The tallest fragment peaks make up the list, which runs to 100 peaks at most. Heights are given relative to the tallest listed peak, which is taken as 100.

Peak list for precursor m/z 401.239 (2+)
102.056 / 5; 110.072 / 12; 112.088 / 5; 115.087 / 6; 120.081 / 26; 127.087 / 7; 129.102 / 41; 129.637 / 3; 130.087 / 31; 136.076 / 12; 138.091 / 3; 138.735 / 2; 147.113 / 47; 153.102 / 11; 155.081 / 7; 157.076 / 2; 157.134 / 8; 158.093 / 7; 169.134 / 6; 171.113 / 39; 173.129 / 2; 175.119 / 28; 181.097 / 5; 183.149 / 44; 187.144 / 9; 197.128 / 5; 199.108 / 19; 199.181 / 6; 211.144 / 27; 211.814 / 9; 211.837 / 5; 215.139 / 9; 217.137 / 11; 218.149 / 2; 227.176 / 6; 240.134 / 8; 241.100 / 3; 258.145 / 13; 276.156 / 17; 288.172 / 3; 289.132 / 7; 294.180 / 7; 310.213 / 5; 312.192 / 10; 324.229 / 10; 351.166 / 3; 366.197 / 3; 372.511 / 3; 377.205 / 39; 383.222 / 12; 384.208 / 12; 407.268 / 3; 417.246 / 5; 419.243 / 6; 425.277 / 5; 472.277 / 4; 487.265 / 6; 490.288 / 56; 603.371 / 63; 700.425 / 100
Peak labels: E immonium (102.056), y1-H2O (129.102), y1-NH3 (130.087), y1 (147.113), a2 (171.113), b2-H2O (181.097), internal PL-CO (183.149), internal LT-CO (187.144), internal LT-H2O (197.128), b2 (199.108), internal LL-CO (199.181), internal PL (211.144), internal LT (215.139), internal LL (227.176), y2-H2O (258.145), y2 (276.156), b3-H2O (294.180), b3 (312.192), internal PLL (324.229), y3 (377.205), b4-H2O (407.268), b4 (425.277), y4-H2O (472.277), y4 (490.288), y5 (603.371), y6 (700.425)
Likeliest peptide: TPLLTEK - very strong, 99%
Molecular formula: C36H64N8O12
Monoisotopic mass: 800.4644 Da
Intensity explained: 71%
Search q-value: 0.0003
Protein: Malonate-semialdehyde dehydrogenase (iolA, P42412)
Location: 181-187

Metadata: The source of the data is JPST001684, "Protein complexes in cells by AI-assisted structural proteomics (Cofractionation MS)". Biological source: Bacillus subtilis subsp. subtilis str. 168. Conditions of this sample: strain: 168. Protease for the digest: trypsin. Instrument of acquisition: Q Exactive.